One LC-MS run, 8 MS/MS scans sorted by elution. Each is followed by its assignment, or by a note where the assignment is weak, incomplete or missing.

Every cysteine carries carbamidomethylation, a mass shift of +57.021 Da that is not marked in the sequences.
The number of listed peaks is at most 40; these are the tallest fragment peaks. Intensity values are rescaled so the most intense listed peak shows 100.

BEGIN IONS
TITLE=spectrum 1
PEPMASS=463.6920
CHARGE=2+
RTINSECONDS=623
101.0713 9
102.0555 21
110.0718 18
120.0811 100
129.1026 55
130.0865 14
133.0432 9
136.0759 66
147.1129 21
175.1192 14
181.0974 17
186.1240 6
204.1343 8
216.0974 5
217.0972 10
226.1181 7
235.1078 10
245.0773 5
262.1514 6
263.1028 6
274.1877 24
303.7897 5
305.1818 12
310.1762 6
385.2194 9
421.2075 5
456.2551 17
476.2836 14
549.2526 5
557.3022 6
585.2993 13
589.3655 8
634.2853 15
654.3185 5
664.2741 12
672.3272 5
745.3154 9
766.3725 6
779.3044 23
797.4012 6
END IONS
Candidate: FDDDETGK [very strong]
Peaks accounted for:
- immonium E, 102.0555
- immonium F, 120.0811
- y1-H2O, 129.1026
- y1-NH3, 130.0865
- y1, 147.1129
- y2-H2O, 186.1240
- y2, 204.1343
- a2, 235.1078
- b2, 263.1028
- y3, 305.1818
- y5, 549.2526
- y6, 664.2741
- y7, 779.3044

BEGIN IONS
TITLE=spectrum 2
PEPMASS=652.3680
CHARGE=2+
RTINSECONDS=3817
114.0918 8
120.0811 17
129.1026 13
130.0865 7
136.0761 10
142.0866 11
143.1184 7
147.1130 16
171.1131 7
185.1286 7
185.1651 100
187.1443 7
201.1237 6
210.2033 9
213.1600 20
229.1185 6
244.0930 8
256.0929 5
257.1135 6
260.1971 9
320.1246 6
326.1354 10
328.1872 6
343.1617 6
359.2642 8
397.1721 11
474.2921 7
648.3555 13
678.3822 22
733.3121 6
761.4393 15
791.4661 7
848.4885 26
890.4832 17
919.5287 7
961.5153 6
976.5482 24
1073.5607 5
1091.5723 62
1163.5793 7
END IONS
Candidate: VIDGAGLGFDVLK [very strong]
Peaks accounted for:
- immonium F, 120.0811
- y1-H2O, 129.1026
- y1-NH3, 130.0865
- internal-GL-CO, 143.1184
- y1, 147.1130
- internal-GL, 171.1131
- a2, 185.1651
- internal-ID-CO, 201.1237
- b2, 213.1600
- internal-ID, 229.1185
- internal-DGA, 244.0930
- y2, 260.1971
- internal-GFD, 320.1246
- b3, 328.1872
- y3, 359.2642
- y4, 474.2921
- y6, 678.3822
- y7, 791.4661
- y8, 848.4885
- y9, 919.5287
- y10, 976.5482
- y11-H2O, 1073.5607
- y11, 1091.5723

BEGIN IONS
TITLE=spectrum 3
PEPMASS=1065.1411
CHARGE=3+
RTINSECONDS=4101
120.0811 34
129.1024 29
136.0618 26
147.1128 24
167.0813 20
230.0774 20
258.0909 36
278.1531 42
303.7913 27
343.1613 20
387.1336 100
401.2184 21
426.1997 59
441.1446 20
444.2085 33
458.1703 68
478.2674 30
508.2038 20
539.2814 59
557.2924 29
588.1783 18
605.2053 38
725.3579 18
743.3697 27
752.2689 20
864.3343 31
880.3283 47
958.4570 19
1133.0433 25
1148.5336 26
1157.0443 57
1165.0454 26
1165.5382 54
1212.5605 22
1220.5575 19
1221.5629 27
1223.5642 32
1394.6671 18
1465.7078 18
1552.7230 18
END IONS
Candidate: CPEAM(ox)FQPSFLGMESAGIHETTYN(deam)SIMK [moderate]
Peaks accounted for:
- immonium F, 120.0811
- y1-H2O, 129.1024
- y1, 147.1128
- b2, 258.0909
- y2, 278.1531
- b3, 387.1336
- b4, 458.1703
- y4, 478.2674
- b5, 605.2053
- b6, 752.2689
- b7, 880.3283
- y8, 958.4570
- y21-H2O++, 1148.5336
- y22-H2O++, 1212.5605
- y22++, 1221.5629
- y12, 1394.6671
- y13, 1465.7078
- y14, 1552.7230

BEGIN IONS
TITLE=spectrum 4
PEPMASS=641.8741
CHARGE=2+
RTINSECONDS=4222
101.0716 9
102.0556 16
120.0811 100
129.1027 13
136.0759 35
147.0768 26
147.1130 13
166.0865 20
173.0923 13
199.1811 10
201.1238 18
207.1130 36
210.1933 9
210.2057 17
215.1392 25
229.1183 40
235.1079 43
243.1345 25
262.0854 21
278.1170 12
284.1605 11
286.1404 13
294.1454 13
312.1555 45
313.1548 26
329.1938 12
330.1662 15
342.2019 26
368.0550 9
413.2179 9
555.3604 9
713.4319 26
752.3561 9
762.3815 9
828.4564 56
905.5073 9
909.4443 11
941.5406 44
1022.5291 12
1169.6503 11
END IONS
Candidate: IDILDSALLRPG [very strong]
Peaks accounted for:
- y2, 173.0923
- a2, 201.1238
- b2, 229.1183
- y3, 329.1938
- b3, 342.2019
- y5, 555.3604
- y7, 713.4319
- y8, 828.4564
- y9, 941.5406
- y11, 1169.6503

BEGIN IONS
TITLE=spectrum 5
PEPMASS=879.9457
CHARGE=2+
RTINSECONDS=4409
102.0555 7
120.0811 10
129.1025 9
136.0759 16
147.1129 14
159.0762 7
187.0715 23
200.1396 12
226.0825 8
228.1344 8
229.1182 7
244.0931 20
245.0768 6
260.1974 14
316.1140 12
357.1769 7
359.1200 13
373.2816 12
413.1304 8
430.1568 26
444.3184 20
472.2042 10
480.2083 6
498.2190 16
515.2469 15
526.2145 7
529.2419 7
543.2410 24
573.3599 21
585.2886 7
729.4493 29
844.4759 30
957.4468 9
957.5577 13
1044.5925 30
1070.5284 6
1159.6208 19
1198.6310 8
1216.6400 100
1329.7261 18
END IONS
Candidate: ADENLGDSLDGVEALIK [very strong]
Peaks accounted for:
- immonium E, 102.0555
- y1-H2O, 129.1025
- y1, 147.1129
- a2, 159.0762
- b2, 187.0715
- internal-NL-CO, 200.1396
- internal-EN-H2O, 226.0825
- internal-NL, 228.1344
- internal-LD, 229.1182
- internal-EN, 244.0931
- internal-DE, 245.0768
- y2, 260.1974
- b3, 316.1140
- internal-ENL, 357.1769
- internal-DEN, 359.1200
- y3, 373.2816
- b4-NH3, 413.1304
- b4, 430.1568
- y4, 444.3184
- internal-DENL, 472.2042
- a5, 515.2469
- b5-NH3, 526.2145
- b5, 543.2410
- y5, 573.3599
- y7, 729.4493
- y8, 844.4759
- y9, 957.5577
- y10, 1044.5925
- y11, 1159.6208
- y12-H2O, 1198.6310
- y12, 1216.6400
- y13, 1329.7261

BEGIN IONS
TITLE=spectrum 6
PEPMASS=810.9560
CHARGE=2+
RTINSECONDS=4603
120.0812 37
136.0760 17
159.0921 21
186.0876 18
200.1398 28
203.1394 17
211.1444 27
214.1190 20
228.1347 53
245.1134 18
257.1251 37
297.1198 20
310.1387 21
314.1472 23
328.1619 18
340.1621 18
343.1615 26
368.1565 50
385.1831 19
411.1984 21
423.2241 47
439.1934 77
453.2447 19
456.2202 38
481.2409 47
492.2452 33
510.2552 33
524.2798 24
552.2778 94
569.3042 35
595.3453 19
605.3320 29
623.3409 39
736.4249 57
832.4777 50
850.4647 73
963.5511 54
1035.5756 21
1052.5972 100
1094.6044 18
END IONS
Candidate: AANAGALPPDLSLINLA [strong]
Peaks accounted for:
- y2, 203.1394
- b3, 257.1251
- internal-PPD, 310.1387
- internal-ANAG, 314.1472
- b4, 328.1619
- b5-NH3, 368.1565
- b5, 385.1831
- internal-LPPD, 423.2241
- b6-NH3, 439.1934
- b6, 456.2202
- internal-PPDLS, 510.2552
- b7-NH3, 552.2778
- b7, 569.3042
- internal-PPDLSL, 623.3409
- y10-NH3, 1035.5756
- y10, 1052.5972

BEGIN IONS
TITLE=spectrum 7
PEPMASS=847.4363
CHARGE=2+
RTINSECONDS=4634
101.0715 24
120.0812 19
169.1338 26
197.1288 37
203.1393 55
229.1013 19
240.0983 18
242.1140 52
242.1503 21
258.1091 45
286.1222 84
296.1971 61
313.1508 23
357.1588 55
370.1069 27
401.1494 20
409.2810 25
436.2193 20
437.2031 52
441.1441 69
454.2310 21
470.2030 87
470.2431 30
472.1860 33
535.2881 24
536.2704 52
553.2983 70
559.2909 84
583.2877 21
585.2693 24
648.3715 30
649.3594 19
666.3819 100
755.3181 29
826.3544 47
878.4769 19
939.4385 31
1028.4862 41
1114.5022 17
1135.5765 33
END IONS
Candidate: QEPVVLPAWDPMGALA [strong]
Peaks accounted for:
- a1, 101.0715
- internal-PV-CO, 169.1338
- internal-PV, 197.1288
- y2, 203.1393
- internal-PM, 229.1013
- b2-H2O, 240.0983
- internal-GAL, 242.1503
- b2, 258.1091
- internal-PMG, 286.1222
- internal-PVV, 296.1971
- internal-PMGA, 357.1588
- internal-DPMG, 401.1494
- internal-PVVL, 409.2810
- b4-H2O, 436.2193
- b4-NH3, 437.2031
- b4, 454.2310
- internal-PAWD, 470.2030
- internal-PMGAL, 470.2431
- b5-H2O, 535.2881
- b5-NH3, 536.2704
- b5, 553.2983
- y6, 559.2909
- b6-H2O, 648.3715
- b6-NH3, 649.3594
- b6, 666.3819
- y10, 1028.4862
- b10, 1135.5765

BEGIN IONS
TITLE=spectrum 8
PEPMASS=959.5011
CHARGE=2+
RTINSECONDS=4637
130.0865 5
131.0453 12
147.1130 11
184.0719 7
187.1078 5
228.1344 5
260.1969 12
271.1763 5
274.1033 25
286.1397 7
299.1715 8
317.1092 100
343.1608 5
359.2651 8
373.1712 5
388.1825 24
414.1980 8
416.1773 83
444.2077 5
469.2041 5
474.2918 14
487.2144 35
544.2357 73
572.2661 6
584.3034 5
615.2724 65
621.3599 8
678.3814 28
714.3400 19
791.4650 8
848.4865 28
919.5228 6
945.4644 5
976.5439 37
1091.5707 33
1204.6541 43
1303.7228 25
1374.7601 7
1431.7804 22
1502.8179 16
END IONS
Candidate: (carb)-SADVAGAVIDGAGLGFDVLK [strong]
Peaks accounted for:
- y1-NH3, 130.0865
- b1, 131.0453
- y1, 147.1130
- b2-H2O, 184.0719
- internal-VAG, 228.1344
- y2, 260.1969
- internal-ADV, 286.1397
- internal-VAGA, 299.1715
- b3, 317.1092
- internal-DVAG, 343.1608
- y3, 359.2651
- a4, 388.1825
- b4, 416.1773
- b5-H2O, 469.2041
- y4, 474.2918
- b5, 487.2144
- b6, 544.2357
- b7, 615.2724
- y5, 621.3599
- y6, 678.3814
- b8, 714.3400
- y7, 791.4650
- y8, 848.4865
- y9, 919.5228
- y10, 976.5439
- y11, 1091.5707
- y12, 1204.6541
- y13, 1303.7228
- y14, 1374.7601
- y15, 1431.7804
- y16, 1502.8179

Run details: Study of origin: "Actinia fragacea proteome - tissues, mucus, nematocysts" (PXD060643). Material from Actinia fragacea was analysed. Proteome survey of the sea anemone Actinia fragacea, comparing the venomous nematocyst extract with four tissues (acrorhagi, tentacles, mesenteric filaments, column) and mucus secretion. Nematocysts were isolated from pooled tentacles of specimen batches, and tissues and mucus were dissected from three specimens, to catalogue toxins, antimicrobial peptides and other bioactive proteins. The sample: extract: SDT buffer protein extract, trypsin digest. Digestion of the proteins employed trypsin. Which instrument and fragmentation? Q Exactive HF and HCD.